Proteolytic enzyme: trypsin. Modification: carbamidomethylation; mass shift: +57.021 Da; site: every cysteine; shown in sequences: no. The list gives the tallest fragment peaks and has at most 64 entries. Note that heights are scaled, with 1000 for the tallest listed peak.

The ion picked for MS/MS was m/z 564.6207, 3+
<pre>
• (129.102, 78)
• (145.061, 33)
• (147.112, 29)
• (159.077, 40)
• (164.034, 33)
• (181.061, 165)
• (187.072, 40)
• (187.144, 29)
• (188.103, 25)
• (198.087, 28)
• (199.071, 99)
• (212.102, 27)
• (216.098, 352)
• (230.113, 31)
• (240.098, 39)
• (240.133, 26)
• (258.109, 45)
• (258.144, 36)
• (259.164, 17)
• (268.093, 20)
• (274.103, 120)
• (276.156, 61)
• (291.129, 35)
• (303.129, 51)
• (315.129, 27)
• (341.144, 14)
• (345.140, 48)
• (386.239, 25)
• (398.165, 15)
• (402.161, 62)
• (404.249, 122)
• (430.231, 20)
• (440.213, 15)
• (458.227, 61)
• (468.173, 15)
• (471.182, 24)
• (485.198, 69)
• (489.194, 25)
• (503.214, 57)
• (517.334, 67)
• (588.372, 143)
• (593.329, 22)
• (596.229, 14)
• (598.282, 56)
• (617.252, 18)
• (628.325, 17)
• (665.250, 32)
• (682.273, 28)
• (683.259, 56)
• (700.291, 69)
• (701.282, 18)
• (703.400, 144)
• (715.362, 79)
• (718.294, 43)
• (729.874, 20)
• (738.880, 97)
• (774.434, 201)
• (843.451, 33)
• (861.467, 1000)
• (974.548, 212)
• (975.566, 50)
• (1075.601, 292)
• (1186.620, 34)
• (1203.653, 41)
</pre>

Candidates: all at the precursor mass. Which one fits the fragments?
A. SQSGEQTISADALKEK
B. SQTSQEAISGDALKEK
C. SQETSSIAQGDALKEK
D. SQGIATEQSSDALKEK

Answer: A
Matches among the b and y ions: 17 for A, 8 for B, 9 for C and 8 for D.

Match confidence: 0.99
Fragment annotation: y1-H2O (129.102); int(SG) (145.061); y1 (147.112); int(SA) (159.077); int(GE) (187.072); a2 (188.103); b2-H2O (198.087); b2-NH3 (199.071); int(QT-H2O) (212.102); b2 (216.098); int(QT) (230.113); int(EQ-H2O) (240.098); int(EQ) (258.109); y2-H2O (258.144); int(SGE) (274.103); y2 (276.156); b3 (303.129); int(GEQ) (315.129); int(SADA) (345.140); y3-H2O (386.239); int(QSGE) (402.161); y3 (404.249); int(QTIS) (430.231); b5-H2O (471.182); b5 (489.194); y4 (517.334); y5 (588.372); y11-H2O++ (593.329); b6 (617.252); b7-H2O (700.291); b7-NH3 (701.282); y6 (703.400); b7 (718.294); y14-H2O++ (729.874); y14++ (738.880); y7 (774.434); y8-H2O (843.451); y8 (861.467); y9 (974.548); y10 (1075.601); y11-NH3 (1186.620); y11 (1203.653)